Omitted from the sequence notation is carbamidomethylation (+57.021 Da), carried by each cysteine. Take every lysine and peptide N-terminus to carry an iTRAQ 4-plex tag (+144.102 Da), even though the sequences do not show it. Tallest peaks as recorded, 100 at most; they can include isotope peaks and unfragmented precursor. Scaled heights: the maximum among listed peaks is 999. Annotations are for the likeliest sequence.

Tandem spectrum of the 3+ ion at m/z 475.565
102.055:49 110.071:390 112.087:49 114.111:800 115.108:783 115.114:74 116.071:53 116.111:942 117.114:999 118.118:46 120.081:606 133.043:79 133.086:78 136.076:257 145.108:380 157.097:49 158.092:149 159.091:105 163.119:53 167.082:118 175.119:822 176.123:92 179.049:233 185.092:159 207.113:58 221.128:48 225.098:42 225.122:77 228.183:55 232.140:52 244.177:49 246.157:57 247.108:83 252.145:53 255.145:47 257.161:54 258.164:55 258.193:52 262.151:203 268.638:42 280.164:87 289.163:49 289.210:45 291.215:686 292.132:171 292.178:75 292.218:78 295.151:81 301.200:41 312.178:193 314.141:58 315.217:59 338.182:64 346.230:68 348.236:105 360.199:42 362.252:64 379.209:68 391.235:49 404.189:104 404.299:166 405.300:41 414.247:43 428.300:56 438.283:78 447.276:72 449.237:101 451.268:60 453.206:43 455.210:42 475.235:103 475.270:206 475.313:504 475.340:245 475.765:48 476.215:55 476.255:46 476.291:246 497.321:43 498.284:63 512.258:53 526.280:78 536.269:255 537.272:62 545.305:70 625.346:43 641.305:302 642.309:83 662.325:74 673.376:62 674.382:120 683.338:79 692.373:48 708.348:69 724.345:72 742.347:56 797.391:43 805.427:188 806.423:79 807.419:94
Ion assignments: 175.119 y1 +R, 312.178 y2 +H, 449.237 y3 +H, 225.122 y3++, 536.269 y4 +S, 268.638 y4++, 683.338 y5 +F, 292.178 b1 +F, 379.209 b2 +S, 526.280 b3 +F, 641.305 b4 +D, 742.347 b5 +T, 158.092 y1-NH3, 295.151 y2-NH3, 724.345 b5-H2O, 498.284 a3, 110.071 imm(H), 112.087 imm(R-NH3), 120.081 imm(F), 145.108 cleaved tag, 114.111 reporter, 115.108 reporter, 115.114 reporter, 116.111 reporter, 117.114 reporter, 118.118 reporter iso1, 176.123 y1 iso1, 537.272 y4 iso1, 642.309 b4 iso1
Putative peptide: FSFDTFSHHR (very strong, 99%)
PTMs: only the fixed ones | Chemical formula: C63[13C]3H89N18[15N]O17 | Matched intensity: 53% | Protein: Aldehyde dehydrogenase family 3 member B2 (Aldh3b2, E9Q3E1) | Order taken from the database: none

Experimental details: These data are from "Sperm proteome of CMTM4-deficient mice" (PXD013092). The origin of the sample is Mus musculus. Sample conditions: material: sperm; itraq mix: Cmtm4 knockout and wild type. Proteins were proteolysed with trypsin. Tandem mass spectra were obtained on Q Exactive.